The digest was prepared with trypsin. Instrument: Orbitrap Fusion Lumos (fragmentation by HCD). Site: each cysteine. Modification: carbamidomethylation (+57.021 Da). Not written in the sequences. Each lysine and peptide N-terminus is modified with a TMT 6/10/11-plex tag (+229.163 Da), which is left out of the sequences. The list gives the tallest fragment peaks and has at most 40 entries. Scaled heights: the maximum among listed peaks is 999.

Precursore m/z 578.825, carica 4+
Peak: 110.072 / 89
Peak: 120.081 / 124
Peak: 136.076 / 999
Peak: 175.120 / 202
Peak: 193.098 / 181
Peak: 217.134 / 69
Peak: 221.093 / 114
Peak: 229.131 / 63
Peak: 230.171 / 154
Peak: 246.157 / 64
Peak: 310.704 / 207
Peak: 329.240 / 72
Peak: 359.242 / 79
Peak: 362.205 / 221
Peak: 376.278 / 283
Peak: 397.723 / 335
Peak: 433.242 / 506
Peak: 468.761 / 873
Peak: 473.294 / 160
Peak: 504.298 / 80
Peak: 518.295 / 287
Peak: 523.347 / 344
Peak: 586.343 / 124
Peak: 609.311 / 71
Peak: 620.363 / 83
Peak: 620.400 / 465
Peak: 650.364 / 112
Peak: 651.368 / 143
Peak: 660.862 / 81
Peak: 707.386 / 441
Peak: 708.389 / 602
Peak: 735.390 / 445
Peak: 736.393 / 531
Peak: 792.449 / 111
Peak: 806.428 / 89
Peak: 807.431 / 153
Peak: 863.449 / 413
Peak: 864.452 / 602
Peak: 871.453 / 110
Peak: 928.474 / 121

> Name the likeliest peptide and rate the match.
GTPTHAAAVIGDTVGDPFK (confident, 99%)

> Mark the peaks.
H immonium (110.072), F immonium (120.081), cleaved tag (230.171), y3^2 (310.704), b5^2 (362.205), y1 (376.278), b6^2 (397.723), b7^2 (433.242), b8^2 (468.761), b9^2 (518.295), y2 (523.347), b4 (586.343), y3 (620.400), b12^2 (660.862), y5 (792.449)
Likely interfering peptide: VGSFDAGYGAGYLAR [z=3] - y1 (175.120), y2 (246.157), y3 (359.242), b3 (473.294), b4 (620.363), y6 (650.364), y7 (707.386), b5 (735.390), b6 (806.428), b7 (863.449)